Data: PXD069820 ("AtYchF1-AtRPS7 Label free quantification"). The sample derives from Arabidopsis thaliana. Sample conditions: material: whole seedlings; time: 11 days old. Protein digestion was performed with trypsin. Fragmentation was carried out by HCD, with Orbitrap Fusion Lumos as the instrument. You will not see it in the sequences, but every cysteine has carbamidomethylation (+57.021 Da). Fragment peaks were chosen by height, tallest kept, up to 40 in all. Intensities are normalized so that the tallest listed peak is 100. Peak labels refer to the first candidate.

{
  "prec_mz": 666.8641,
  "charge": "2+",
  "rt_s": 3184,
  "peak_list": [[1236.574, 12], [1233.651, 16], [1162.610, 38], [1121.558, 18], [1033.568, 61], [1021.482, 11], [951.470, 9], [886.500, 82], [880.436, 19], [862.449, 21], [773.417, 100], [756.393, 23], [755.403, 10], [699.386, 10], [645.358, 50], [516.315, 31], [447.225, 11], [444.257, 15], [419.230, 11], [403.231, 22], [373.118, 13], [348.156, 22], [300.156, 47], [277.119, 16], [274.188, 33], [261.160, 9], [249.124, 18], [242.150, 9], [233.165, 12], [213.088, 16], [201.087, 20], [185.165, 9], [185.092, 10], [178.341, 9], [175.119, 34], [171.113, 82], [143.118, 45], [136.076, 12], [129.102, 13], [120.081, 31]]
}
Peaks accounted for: 773.417 is y6 | 886.500 is y7 | 171.113 is b2 | 1033.568 is y8 | 645.358 is y5 | 300.156 is b3 | 143.118 is a2 | 1162.610 is y9 | 175.119 is y1 | 274.188 is y2 | 516.315 is y4 | 120.081 is imm(F) | 756.393 is y6-NH3 | 348.156 is int(AEF) | 403.231 is y3 | 201.087 is int(AE) | 249.124 is int(EF-CO) | 277.119 is int(EF) | 1233.651 is y10 | 233.165 is int(FL-CO) | 447.225 is b4 | 419.230 is a4 | 755.403 is y6-H2O | 261.160 is int(FL) | 242.150 is int(LQ)
Candidate: VAEFLQELEVR (near certain, 99%)
Mods: none
Calculated mass: 1331.7085 Da
Matched intensity: 81%
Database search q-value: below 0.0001
Precursor neutral mass: 1331.714 Da
Order not shown by the fragments: none